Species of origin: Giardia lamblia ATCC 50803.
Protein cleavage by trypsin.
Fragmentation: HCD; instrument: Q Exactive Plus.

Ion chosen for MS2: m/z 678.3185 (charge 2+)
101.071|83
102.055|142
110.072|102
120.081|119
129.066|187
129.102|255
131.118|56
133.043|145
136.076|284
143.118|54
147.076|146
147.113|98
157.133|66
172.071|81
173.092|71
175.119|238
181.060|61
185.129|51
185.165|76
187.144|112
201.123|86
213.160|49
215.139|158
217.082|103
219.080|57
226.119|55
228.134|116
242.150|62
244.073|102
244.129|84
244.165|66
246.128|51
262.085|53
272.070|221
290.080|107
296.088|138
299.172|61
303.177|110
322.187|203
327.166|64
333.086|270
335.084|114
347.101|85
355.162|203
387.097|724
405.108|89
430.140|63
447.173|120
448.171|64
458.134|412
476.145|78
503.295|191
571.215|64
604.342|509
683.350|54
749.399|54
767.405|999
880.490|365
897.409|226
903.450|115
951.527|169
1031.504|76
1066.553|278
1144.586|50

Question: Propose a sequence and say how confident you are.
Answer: EC[Carbamidomethyl]DALYTSLQR - 0.99

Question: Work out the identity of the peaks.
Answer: y6 (767.41); b3-18 (387.10); y5 (604.34); b4-18 (458.13); y7 (880.49); Imm-Y (136.08); y9 (1066.55); y1 (175.12); b2-18 (272.07); y4 (503.30); y8 (951.53); Imm-C(cam) (133.04); a1 (102.06); y2 (303.18); b2 (290.08); b3 (405.11); int(SL) (201.12); int(C[Carbamidomethyl]DA) (347.10); Imm-Q (101.07); b4 (476.15); int(AL-28) (157.13); b5-18 (571.22); int(LQ) (242.15); y6-18 (749.40); a2 (262.09); int(AL) (185.13)

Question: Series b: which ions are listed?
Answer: b2, b3 and b4.

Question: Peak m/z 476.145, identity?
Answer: That's b4 at m/z 476.145, in other words the first 4 residues (ECDA), charge 1+.

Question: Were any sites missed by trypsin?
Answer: It has none.